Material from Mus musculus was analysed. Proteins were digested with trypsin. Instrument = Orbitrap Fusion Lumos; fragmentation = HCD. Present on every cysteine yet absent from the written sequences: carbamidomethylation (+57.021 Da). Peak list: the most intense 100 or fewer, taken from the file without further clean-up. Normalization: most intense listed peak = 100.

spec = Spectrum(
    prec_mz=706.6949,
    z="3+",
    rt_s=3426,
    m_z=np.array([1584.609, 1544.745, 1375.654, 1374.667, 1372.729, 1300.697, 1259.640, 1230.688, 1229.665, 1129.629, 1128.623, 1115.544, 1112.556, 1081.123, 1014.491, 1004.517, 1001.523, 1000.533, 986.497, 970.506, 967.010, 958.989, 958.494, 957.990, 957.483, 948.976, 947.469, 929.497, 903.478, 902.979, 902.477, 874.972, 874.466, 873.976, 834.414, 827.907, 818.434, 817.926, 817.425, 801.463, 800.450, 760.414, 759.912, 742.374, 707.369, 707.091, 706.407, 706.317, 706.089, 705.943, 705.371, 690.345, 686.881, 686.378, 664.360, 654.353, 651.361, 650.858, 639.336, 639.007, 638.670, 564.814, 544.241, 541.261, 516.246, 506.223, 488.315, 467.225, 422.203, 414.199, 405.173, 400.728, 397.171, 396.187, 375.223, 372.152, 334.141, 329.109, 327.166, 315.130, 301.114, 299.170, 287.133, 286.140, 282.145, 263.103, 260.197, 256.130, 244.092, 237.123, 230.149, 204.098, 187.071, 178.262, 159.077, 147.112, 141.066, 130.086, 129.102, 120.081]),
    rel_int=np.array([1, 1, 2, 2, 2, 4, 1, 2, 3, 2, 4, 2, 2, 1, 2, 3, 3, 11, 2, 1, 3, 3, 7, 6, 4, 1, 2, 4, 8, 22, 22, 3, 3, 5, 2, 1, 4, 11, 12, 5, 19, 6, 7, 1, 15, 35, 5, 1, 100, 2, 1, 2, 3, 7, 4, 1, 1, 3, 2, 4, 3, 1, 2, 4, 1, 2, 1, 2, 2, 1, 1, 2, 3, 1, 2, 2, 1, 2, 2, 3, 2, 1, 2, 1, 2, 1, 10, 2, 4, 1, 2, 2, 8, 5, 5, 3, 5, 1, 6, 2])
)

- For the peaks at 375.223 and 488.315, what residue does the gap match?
  The gap comes to 113.092. The residue that fits is leucine or isoleucine (L/I), residue mass 113.084.

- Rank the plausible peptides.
  ADQGLDFAATKAEPSQLDIK - almost certain, 99%

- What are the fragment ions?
  147.112 y1, 260.197 y2, 375.223 y3, 488.315 y4, 800.450 y7, 400.728 y7 2+, 929.497 y8, 1000.533 y9, 1128.623 y10, 564.814 y10 2+, 1229.665 y11, 1300.697 y12, 650.858 y12 2+, 686.378 y13 2+, 759.912 y14 2+, 817.425 y15 2+, 873.976 y16 2+, 902.477 y17 2+, 187.071 b2, 315.130 b3, 372.152 b4, 986.497 b19 2+, 129.102 y1-H2O, 130.086 y1-NH3, 957.990 y18-NH3 2+, 467.225 b5-H2O, 159.077 a2, 287.133 a3, 230.149 TK internal, 244.092 DQ internal, 263.103 DF internal, 286.140 GLD internal, 299.170 QGL internal, 301.114 DQG internal, 334.141 DFA internal, 405.173 DFAA internal, 414.199 DQGL internal, 541.261 PSQLD internal, 120.081 immonium F, 651.361 y12 2+ isotope, 686.881 y13 2+ isotope, 760.414 y14 2+ isotope, 817.926 y15 2+ isotope, 818.434 y15 2+ 2nd isotope, 902.979 y17 2+ isotope, 903.478 y17 2+ 2nd isotope, 958.494 y18-NH3 2+ isotope, 958.989 y18-NH3 2+ 2nd isotope, 1129.629 y10 isotope

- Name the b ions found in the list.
  b2, b3, b4 and b19.

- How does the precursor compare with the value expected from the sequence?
  Against the calculated m/z of 706.6953, the error is -0.6 ppm.

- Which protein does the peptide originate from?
  Microtubule-associated protein 2 (Map2, P20357), residues 1036 to 1055.

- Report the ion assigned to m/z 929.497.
  m/z 929.497, ion y8, the last 8 residues (EPSQLDIK), charge 1+.